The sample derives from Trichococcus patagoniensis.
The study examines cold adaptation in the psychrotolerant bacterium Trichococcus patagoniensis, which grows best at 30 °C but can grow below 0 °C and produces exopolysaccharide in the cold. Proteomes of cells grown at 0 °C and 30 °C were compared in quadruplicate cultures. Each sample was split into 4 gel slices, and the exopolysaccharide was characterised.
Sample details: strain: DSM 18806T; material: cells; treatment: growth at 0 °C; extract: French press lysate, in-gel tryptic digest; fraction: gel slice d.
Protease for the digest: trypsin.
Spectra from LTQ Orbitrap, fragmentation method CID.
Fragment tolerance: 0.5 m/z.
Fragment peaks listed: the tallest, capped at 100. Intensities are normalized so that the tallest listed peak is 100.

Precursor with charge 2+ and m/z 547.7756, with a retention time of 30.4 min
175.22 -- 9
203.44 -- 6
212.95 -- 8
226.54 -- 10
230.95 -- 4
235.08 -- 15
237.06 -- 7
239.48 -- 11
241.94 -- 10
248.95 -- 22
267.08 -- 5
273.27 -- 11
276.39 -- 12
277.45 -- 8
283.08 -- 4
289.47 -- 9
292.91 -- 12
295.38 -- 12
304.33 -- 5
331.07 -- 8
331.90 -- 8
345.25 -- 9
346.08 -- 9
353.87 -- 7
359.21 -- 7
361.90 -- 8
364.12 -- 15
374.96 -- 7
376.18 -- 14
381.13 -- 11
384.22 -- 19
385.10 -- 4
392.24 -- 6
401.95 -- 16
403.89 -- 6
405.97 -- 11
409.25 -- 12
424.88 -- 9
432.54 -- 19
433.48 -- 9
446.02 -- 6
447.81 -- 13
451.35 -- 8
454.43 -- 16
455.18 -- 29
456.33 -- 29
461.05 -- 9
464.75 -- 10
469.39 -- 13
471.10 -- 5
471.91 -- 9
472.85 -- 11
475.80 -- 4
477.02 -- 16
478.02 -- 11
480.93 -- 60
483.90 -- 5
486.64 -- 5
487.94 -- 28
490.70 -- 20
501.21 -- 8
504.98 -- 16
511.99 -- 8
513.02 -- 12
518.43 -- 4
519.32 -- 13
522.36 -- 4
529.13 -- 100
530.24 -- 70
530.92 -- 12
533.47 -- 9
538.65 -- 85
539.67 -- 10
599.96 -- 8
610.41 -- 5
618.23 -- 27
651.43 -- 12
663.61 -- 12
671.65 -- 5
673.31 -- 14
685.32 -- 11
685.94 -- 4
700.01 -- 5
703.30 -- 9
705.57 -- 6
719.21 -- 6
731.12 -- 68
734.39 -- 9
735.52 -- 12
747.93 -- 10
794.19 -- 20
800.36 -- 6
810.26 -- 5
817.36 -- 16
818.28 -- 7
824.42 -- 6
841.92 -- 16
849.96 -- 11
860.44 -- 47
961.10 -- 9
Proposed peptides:
  DGKFGLIETD (prob. 0.99)
Modified residues: none
Molecular formula: C48H75N11O18
Calculated monoisotopic mass: 1093.5292 Da
Precursor mass error: +6.8 ppm
Bond coverage: 5 of 9
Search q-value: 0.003
Species: Trichococcus patagoniensis
Measured neutral mass: 1093.537 Da
Stretches of unproven order: D1-K3, F4-G5, T9-D10
Marked peaks: [(235.08, "y2"), (283.08, "b3-H2O"), (364.12, "y3"), (477.02, "y4"), (504.98, "b5"), (538.65, "precursor-H2O(2+)"), (618.23, "b6"), (731.12, "b7"), (794.19, "y7"), (860.44, "b8")]